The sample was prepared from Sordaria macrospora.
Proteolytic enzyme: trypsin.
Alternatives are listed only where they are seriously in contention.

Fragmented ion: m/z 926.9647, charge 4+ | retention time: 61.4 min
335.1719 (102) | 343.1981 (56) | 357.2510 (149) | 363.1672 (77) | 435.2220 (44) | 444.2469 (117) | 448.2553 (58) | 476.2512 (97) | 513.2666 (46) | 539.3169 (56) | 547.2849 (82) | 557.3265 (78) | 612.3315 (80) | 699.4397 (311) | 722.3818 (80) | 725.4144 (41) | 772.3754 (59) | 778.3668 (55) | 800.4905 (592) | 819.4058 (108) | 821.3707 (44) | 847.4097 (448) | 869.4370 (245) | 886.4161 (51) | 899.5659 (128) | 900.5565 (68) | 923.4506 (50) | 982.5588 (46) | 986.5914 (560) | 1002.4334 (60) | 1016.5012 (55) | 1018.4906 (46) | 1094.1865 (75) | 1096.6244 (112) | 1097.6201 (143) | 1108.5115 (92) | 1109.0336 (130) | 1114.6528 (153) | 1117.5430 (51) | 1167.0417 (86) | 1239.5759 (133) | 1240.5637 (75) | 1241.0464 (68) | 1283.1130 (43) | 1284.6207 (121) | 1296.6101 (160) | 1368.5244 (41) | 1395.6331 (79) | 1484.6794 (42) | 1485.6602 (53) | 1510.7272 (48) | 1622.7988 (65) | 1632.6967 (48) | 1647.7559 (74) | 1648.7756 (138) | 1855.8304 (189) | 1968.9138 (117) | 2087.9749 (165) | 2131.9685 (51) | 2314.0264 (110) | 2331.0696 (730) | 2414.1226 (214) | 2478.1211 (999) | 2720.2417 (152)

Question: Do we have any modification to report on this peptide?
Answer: Reportable modification: yes; oxidation on M23.

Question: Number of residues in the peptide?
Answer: Number of residues: 35.

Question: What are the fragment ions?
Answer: 335.1719 a4; 343.1981 int(GSVV); 357.2510 y3; 363.1672 b4; 448.2553 a5; 476.2512 b5; 547.2849 b6; 699.4397 y7; 800.4905 y8; 847.4097 b8; 899.5659 y9; 923.4506 b18²⁺; 986.5914 y10; 1096.6244 y11-H2O; 1097.6201 y11-NH3; 1108.5115 b21²⁺; 1114.6528 y11; 1239.5759 b23²⁺; 1284.6207 b13; 1510.7272 b15; 2087.9749 b20; 2314.0264 b22-NH3; 2331.0696 b22; 2414.1226 b23-CH4SO; 2478.1211 b23

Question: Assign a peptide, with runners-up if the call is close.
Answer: AGAYLAYHPPAATPEHPTQNQDM[+15.9949]IQSVTGSVVIPK - 0.99

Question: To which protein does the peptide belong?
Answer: Uncharacterized protein (SMACR_04390, A0A8S8ZSW1), residues 64 to 98.

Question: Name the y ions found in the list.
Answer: y3, y7, y8, y9, y10 and y11.

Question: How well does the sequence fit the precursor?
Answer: Against the calculated m/z of 926.9649, the error is -0.2 ppm.

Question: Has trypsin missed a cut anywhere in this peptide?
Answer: Missed sites: 0.